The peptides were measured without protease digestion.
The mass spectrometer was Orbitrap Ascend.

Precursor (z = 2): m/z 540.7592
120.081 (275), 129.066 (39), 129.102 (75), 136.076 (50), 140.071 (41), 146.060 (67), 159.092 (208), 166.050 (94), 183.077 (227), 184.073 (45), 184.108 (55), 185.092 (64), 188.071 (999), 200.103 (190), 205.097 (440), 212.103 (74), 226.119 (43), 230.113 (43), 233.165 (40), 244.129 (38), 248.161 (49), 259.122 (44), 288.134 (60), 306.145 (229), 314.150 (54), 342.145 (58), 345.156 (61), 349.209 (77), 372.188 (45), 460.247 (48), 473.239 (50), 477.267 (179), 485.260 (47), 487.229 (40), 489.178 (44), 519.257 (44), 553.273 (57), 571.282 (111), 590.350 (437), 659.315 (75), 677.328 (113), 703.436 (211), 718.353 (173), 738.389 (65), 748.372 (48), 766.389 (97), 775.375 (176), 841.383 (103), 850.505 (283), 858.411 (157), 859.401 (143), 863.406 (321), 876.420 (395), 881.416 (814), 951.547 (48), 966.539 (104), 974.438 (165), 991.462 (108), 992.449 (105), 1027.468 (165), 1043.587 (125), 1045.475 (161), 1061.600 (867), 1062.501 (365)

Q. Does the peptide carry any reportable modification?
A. Modifications to report: none.

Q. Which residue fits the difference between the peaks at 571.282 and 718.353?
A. The difference is 147.071, which corresponds to phenylalanine (F), residue mass 147.068.

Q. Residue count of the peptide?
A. A total of 9 residues.

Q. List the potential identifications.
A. AQDKQFGTW
P(correct): 99%

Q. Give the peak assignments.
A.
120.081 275 imm(F)
129.066 39 ?
129.102 75 ?
136.076 50 ?
140.071 41 ?
146.060 67 ?
159.092 208 imm(W)
166.050 94 ?
183.077 227 b2-NH3+
184.073 45 ?
184.108 55 ?
185.092 64 ?
188.071 999 ?
200.103 190 b2+
205.097 440 y1+
212.103 74 ?
226.119 43 ?
230.113 43 ?
233.165 40 ?
244.129 38 int. DK
248.161 49 ?
259.122 44 ?
288.134 60 y2-H2O+
306.145 229 y2+
314.150 54 ?
342.145 58 ?
345.156 61 y3-H2O+
349.209 77 ?
372.188 45 int. QDK
460.247 48 ?
473.239 50 ?
477.267 179 ?
485.260 47 ?
487.229 40 ?
489.178 44 ?
519.257 44 int. DKQF
553.273 57 b5-H2O+
571.282 111 b5+
590.350 437 ?
659.315 75 ?
677.328 113 ?
703.436 211 ?
718.353 173 b6+
738.389 65 ?
748.372 48 y6-H2O+
766.389 97 y6+
775.375 176 b7+
841.383 103 ?
850.505 283 ?
858.411 157 b8-H2O+
859.401 143 b8-NH3+
863.406 321 y7-H2O+
876.420 395 b8+
881.416 814 y7+
951.547 48 ?
966.539 104 ?
974.438 165 ?
991.462 108 y8-H2O+
992.449 105 y8-NH3+
1027.468 165 ?
1043.587 125 ?
1045.475 161 ?
1061.600 867 ?
1062.501 365 ?
Probably co-isolated: QTFLLQTTK [z=2] - 230.11 [b2+]; 248.16 [y2+]; 349.21 [y3+]; 477.27 [y4+]; 590.35 [y5+]; 703.44 [y6+]; 850.51 [y7+]; 951.55 [y8+]